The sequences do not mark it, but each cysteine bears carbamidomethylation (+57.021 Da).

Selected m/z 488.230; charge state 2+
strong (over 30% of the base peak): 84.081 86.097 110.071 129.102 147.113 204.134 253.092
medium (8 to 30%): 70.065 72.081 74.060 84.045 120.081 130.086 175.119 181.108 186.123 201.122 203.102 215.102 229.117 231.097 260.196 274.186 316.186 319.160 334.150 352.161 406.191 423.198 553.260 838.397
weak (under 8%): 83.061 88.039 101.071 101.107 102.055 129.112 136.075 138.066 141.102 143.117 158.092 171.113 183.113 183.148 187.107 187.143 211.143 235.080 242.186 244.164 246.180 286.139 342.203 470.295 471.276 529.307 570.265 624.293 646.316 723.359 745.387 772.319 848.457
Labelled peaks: y1 +K = 147.11, y2 +G = 204.13, y3 +D = 319.16, y4 +S = 406.19, y5 +F = 553.26, y6 +A = 624.29, y7 +V = 723.36, y8 +D = 838.40, b2 +HD = 253.09, b3 +V = 352.16, b4 +A = 423.20, b5 +F = 570.27, b7 +SD = 772.32, y1-H2O = 129.10, y1-NH3 = 130.09, y2-H2O = 186.12, y2-NH3 = 187.11, b2-H2O = 235.08, b3-H2O = 334.15, VA-CO internal = 143.12, VA internal = 171.11, DV internal = 215.10, DVA internal = 286.14, immonium V = 72.08, immonium K-NH3 = 84.08, immonium D = 88.04, immonium K = 101.11, immonium H = 110.07, immonium F = 120.08
What it could be:
1. HDVAFSDGK (0.99)
Calculated monoisotopic mass: 974.4458 Da; Matched intensity: 66%; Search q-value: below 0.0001; Observed mass: 974.445 Da

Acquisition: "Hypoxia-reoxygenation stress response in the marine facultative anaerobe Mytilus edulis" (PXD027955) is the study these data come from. The sample analysed here came from Mytilus edulis. Recorded for this sample: material: digestive gland mitochondria; extract: phosphoprotein enrichment; treatment: hypoxia-reoxygenation (10 min anoxia, 15 min reoxygenation). For digestion, trypsin was used. The instrument was Q Exactive.